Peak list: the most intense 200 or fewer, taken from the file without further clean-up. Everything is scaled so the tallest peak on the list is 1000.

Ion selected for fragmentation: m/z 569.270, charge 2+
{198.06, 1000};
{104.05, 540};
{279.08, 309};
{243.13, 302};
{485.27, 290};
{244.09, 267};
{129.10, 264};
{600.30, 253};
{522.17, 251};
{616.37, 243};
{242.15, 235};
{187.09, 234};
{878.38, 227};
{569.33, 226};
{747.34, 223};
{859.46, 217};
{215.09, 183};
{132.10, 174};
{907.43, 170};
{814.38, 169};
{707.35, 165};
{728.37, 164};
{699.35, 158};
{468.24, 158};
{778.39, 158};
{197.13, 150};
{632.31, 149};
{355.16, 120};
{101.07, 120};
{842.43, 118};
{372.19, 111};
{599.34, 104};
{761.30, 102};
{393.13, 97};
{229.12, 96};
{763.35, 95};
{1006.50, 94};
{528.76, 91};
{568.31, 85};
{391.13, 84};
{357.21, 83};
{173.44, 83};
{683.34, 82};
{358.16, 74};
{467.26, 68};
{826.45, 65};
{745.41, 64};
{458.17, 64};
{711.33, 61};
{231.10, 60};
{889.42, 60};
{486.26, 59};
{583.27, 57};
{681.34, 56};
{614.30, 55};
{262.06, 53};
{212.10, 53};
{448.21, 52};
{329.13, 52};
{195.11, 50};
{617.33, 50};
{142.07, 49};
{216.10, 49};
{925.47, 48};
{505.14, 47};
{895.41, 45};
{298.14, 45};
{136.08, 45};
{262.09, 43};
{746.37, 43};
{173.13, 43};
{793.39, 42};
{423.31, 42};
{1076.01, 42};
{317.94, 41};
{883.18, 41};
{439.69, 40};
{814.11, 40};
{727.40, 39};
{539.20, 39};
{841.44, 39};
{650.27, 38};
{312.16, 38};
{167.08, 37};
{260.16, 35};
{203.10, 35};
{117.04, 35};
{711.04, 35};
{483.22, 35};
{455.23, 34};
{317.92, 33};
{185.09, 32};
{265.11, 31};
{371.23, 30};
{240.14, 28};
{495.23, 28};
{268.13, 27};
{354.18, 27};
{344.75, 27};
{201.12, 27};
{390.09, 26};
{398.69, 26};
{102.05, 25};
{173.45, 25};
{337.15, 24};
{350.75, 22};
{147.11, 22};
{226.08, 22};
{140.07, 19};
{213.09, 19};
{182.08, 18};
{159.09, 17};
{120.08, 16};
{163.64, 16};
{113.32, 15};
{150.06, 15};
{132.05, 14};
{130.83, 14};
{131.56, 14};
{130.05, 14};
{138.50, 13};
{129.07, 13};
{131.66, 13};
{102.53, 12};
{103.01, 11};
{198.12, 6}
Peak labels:
y1 +L: 132.10
y2 +Q: 260.16
y5 +KLD: 616.37
y6 +E: 745.41
y7 +N: 859.46
y8 +M(+15.99): 1006.50
b2 +MM(+15.99): 279.08
b3 +N: 393.13
b4 +E: 522.17
b5 +K: 650.27
b6 +L: 763.35
b7 +D: 878.38
b7++: 439.69
y2-H2O: 242.15
y2-NH3: 243.13
y3-NH3: 358.16
y5-NH3: 599.34
y6-H2O: 727.40
y7-H2O: 841.44
y7-NH3: 842.43
y8-NH3++: 495.23
b2-CH4SO: 215.09
b3-CH4SO: 329.13
b4-CH4SO: 458.17
b4-NH3: 505.14
b6-CH4SO: 699.35
b7-CH4SO: 814.38
NEK-H2O internal: 354.18
KLD internal: 357.21
EKL internal: 371.23
NEK internal: 372.19
M(+15.99)NE internal: 391.13
NEKL internal: 485.27
EKLD internal: 486.26
imm. Q: 101.07
imm. E: 102.05
imm. M: 104.05
Proposed peptide: MM(+15.99)NEKLDQL
Assignment confidence: 85%
Not ruled out: M(+15.99)MNEKLDQL [10%]
The peaks do not settle the modification site.
Formula: C46H80N12O17S2
Monoisotopic mass: 1136.5206 Da
Cleavages seen: 8 of 8
Protein match: Protein Hook homolog 1 (HOOK1, Q9UJC3)
Location: 224-232

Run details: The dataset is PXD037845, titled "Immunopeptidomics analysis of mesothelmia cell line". Material from Homo sapiens was analysed. The peptides went into the measurement without being digested by a protease. MS instrument: Orbitrap Fusion.